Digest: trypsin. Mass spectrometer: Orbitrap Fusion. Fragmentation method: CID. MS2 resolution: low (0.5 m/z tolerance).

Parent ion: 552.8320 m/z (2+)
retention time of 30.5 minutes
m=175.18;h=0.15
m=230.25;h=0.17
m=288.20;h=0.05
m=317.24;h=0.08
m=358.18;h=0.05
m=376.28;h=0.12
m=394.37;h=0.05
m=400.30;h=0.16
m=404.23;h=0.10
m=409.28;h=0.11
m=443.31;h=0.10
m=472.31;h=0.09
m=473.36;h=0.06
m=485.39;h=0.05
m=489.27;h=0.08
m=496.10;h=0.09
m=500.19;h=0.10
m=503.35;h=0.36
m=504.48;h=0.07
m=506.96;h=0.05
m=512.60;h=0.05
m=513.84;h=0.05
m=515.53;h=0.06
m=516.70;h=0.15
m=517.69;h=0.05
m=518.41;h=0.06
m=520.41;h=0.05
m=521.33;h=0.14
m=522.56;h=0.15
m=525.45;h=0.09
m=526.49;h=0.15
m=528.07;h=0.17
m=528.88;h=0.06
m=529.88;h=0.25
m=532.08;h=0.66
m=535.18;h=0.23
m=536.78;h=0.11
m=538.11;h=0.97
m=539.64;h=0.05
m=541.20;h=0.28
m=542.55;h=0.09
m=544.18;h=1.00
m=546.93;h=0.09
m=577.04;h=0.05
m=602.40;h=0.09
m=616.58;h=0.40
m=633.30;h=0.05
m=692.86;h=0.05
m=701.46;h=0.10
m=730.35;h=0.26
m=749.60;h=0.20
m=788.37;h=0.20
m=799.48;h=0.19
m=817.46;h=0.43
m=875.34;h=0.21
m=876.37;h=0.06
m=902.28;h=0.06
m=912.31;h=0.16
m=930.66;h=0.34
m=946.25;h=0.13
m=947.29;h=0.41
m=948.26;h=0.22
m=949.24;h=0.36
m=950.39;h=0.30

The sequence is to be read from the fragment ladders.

The precursor m/z of 552.8320 at charge 2+ translates to a neutral mass of 1103.649 Da.

From the C-terminus, the y series, with water plus one proton (19.018) as its origin:
y1 175.18: +156.16 = R
y2 288.20: +113.02 = L/I
y4 489.27: +201.07 = tentatively N + S, order unknown
y5 602.40: +113.13 = L/I
y6 701.46: +99.06 = V
y7 788.37: +86.91 = S
How far from the last y ion to MH+? 316.29 = S with the terminal +229.16

b series from the N-terminal end, starting value H+ (1.007):
b1 317.24: +316.23 = S with the terminal +229.16
b2 404.23: +86.99 = S
b3 503.35: +99.12 = V
b4 616.58: +113.23 = L/I
b5 730.35: +113.77 = N
b6 817.46: +87.11 = S
b7 930.66: +113.20 = L/I
Between the last b ion and the whole peptide (MH+ - H2O): 155.99 = R

The peptide that matches is [+229.1629]-SSVINSIR, with a calculated mass of 1103.650 Da. The masses do not tell L from I, so that choice is not read from the ladders.

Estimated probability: 0.99
Peak assignments:
  544.18 p-H2O++
  817.46 b6
  616.58 b4
  503.35 b3
  930.66 b7
  730.35 b5
  788.37 y7
  799.48 b6-H2O
  175.18 y1
  376.28 a2
  404.23 b2
  701.46 y6
  602.40 y5
  472.31 y4-NH3
  317.24 b1
  489.27 y4
  504.48 b3 isotope
  485.39 b3-H2O
  358.18 y3-NH3
  288.20 y2